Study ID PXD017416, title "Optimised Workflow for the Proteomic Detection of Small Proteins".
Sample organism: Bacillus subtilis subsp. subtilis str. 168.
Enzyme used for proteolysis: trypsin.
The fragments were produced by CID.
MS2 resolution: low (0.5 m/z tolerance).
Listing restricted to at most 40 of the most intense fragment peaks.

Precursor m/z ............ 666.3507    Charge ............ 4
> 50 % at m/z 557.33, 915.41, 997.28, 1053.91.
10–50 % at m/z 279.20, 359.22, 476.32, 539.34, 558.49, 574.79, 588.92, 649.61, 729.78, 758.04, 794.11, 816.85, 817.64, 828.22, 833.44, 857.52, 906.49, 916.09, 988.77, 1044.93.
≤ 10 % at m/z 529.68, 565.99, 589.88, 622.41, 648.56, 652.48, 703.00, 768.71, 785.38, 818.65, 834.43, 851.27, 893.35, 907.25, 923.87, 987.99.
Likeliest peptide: ITAPHTPVPFSPVLEDQYLPTPDK 0.90
Mods: none; Calculated mass: 2661.3690 Da; From protein: Acetoin:2,6-dichlorophenolindophenol oxidoreductase subunit beta (acoB, O34591); Location: 304-327; Species: Bacillus subtilis; Neutral mass: 2661.374 Da; Order not shown by the fragments: I1-T2, A3-V8, P9-S11, P12-L14, D16-Q17, P20-T21, P22-K24
Labelled peaks: y3 = 359.22 | y5 = 557.33 | y5^2+ = 279.20 | y7 = 833.44 | y13^2+ = 758.04 | y16^2+ = 923.87 | y22^3+ = 816.85 | b8 = 817.64 | b11^2+ = 574.79 | b14^2+ = 729.78 | b15^2+ = 794.11 | b17^2+ = 915.41 | b18^2+ = 997.28 | b19^2+ = 1053.91 | y6-H2O = 652.48 | b17-H2O^2+ = 906.49 | b18-H2O^2+ = 987.99 | y5 M+1 = 558.49 | b8 M+1 = 818.65 | y7 M+1 = 834.43